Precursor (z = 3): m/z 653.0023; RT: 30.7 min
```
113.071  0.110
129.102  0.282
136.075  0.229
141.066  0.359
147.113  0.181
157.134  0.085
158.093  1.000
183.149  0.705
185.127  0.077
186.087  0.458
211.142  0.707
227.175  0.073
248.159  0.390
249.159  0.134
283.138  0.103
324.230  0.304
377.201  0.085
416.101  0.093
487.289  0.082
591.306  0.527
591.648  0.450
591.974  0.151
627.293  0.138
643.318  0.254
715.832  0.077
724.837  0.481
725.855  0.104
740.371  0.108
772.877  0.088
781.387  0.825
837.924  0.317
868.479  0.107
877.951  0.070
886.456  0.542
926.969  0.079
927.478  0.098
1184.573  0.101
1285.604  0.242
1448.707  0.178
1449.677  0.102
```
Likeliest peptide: NAPLLYTNSDKLSYETK
Conf.: almost certain, 99%
Modified residues: none | Chemical formula: C87H137N21O30 | Intensity explained: 80% | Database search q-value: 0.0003 | Observed mass: 1955.985 Da
Marked peaks:
| m/z | ion |
|---|---|
| 158.093 | a2 |
| 781.387 | y13²⁺ |
| 211.142 | int PL |
| 183.149 | int PL-CO |
| 886.456 | y15²⁺ |
| 591.306 | y15³⁺ |
| 724.837 | y12²⁺ |
| 186.087 | b2 |
| 248.159 | y2 |
| 837.924 | y14²⁺ |
| 129.102 | y1-H2O |
| 643.318 | y11²⁺ |
| 1285.604 | y11 |
| 136.075 | Y immonium |
| 147.113 | y1 |
| 1448.707 | y12 |
| 627.293 | y5 |
| 740.371 | y6 |
| 868.479 | y7 |
| 283.138 | b3 |
| 1184.573 | y10 |
| 772.877 | y13-NH3²⁺ |
| 377.201 | y3 |
| 487.289 | int PLLY |
| 715.832 | y12-H2O²⁺ |
| 227.175 | int LL |
| 877.951 | y15-NH3²⁺ |

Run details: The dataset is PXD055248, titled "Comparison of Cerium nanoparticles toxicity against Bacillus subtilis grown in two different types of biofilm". The origin of the sample is Bacillus subtilis. The study compares the proteome of Bacillus subtilis grown in two biofilm modes, pellicle biofilm and swarming, and the bacterial response to cerium oxide and SiO2 nanoparticles at high and low concentrations in each mode. Shotgun proteomics was used to find differences linked to growth mode, such as sporulation, and to nanoparticle exposure, such as iron homeostasis. Recorded for this sample: strain: NCIB3610. The protease here was trypsin. The instrument in this experiment was Q Exactive.